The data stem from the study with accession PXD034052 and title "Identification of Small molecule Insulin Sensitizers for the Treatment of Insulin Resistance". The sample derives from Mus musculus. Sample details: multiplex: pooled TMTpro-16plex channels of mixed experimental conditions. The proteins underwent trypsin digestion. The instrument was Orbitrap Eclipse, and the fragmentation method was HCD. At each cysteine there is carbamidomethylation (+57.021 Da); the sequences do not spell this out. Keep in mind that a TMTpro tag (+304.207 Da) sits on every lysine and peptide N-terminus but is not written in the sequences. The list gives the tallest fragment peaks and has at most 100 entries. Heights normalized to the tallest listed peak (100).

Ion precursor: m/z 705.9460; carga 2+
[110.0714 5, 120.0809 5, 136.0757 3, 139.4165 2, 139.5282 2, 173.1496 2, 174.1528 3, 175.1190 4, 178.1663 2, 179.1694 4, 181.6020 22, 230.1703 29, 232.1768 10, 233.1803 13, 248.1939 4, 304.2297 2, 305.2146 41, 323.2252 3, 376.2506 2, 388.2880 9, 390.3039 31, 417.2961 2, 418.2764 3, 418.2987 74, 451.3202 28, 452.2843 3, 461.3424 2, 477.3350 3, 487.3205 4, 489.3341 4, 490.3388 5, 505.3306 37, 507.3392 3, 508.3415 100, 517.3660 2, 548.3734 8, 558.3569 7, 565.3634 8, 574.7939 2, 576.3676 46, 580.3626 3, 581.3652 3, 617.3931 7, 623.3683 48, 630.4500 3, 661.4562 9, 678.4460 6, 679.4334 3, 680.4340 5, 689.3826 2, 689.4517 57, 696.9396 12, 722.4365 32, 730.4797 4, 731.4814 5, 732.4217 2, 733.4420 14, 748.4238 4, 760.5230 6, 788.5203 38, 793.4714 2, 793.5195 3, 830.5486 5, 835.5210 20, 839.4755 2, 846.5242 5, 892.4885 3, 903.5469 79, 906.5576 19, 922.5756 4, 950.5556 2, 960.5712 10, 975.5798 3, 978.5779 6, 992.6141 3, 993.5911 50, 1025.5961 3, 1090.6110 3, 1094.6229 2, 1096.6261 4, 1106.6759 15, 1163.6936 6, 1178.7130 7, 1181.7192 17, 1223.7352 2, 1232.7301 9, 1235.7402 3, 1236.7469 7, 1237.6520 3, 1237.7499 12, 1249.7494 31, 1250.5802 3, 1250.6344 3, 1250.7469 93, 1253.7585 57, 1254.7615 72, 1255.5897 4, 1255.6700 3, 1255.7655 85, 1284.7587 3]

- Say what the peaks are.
  305.2146 -> cleaved tag, 390.3039 -> a1, 418.2987 -> b1, 451.3202 -> y1, 477.3350 -> a2, 487.3205 -> b2-H2O, 505.3306 -> b2, 508.3415 -> y2, 548.3734 -> a3, 558.3569 -> b3-H2O, 576.3676 -> b3, 623.3683 -> y3, 661.4562 -> a4, 689.4517 -> b4, 696.9396 -> p-H2O++, 722.4365 -> y4, 760.5230 -> a5, 788.5203 -> b5, 835.5210 -> y5, 903.5469 -> b6, 906.5576 -> y6, 960.5712 -> b7, 975.5798 -> y7-H2O, 993.5911 -> y7

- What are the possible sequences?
  #1 LSALVDGK (prob. 95%)

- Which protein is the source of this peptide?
  Centromere-associated protein E (Cenpe, Q6RT24), residues 703 to 710 (shared; other genes: 3).